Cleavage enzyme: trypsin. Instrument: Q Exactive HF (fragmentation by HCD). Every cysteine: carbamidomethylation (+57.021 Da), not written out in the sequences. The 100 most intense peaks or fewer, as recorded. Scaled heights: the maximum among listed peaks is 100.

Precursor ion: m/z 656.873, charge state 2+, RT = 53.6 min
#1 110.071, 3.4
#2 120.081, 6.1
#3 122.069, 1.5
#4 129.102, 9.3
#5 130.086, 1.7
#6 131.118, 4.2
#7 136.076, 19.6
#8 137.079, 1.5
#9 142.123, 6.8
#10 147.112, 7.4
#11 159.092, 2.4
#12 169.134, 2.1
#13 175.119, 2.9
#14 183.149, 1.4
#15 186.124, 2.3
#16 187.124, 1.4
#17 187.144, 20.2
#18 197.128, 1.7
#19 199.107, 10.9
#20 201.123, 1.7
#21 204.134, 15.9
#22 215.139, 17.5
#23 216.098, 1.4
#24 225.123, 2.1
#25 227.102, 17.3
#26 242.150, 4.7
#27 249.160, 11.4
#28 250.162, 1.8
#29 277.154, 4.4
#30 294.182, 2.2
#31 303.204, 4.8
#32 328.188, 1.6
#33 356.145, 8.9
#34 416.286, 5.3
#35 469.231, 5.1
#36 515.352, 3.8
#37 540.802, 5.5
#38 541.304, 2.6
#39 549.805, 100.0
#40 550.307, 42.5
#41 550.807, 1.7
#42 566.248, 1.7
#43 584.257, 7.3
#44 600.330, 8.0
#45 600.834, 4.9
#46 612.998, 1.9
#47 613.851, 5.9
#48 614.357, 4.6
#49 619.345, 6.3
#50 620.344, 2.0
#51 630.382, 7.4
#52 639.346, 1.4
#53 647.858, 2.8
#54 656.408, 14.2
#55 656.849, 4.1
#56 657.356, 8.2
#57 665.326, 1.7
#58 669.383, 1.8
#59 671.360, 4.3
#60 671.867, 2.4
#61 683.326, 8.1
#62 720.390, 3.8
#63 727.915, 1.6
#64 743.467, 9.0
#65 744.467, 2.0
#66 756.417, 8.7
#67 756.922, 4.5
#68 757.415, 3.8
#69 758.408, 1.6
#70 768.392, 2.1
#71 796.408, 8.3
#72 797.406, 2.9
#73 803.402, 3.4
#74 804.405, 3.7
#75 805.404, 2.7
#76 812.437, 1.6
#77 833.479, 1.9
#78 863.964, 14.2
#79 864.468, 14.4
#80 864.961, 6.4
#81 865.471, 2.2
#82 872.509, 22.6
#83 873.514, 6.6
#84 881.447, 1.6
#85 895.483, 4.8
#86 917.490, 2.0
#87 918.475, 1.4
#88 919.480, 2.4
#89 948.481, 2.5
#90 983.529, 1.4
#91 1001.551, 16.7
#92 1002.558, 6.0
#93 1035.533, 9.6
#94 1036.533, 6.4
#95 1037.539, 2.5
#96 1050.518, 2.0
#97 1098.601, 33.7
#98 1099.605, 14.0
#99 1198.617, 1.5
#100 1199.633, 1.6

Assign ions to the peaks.
  129.102 y1-H2O
  130.086 y1-NH3
  147.112 y1
  186.124 y2-H2O
  187.144 a2
  197.128 b2-H2O
  199.107 int. TP
  204.134 y2
  215.139 b2
  227.102 int. PE
  294.182 b3-H2O
  303.204 y3
  328.188 int. IDV
  356.145 int. PEE
  416.286 y4
  469.231 int. PEEI
  515.352 y5
  540.802 y10-H2O(2+)
  541.304 y10-H2O(2+) iso1
  549.805 y10(2+)
  550.307 y10(2+) iso1
  550.807 y10(2+) iso2
  584.257 int. PEEID
  600.330 y11(2+)
  600.834 y11(2+) iso1
  630.382 y6
  683.326 int. PEEIDV
  743.467 y7
  744.467 y7 iso1
  872.509 y8
  873.514 y8 iso1
  1001.551 y9
  1002.558 y9 iso1
  1098.601 y10
  1099.605 y10 iso1

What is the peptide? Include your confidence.
ITPEEIDVLVGK - confident, 99%

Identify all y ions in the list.
y1, y2, y3, y4, y5, y6, y7, y8, y9, y10 and y11.

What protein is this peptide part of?
Profilin (LOC118318111, A0A2U9C515), residues 130 to 141 (shared; other genes: 1).

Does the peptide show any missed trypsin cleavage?
The peptide contains none.

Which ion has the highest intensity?
The ion y10(2+) gives the peak at m/z 549.805; it corresponds to the last 10 residues (PEEIDVLVGK), charge 2+.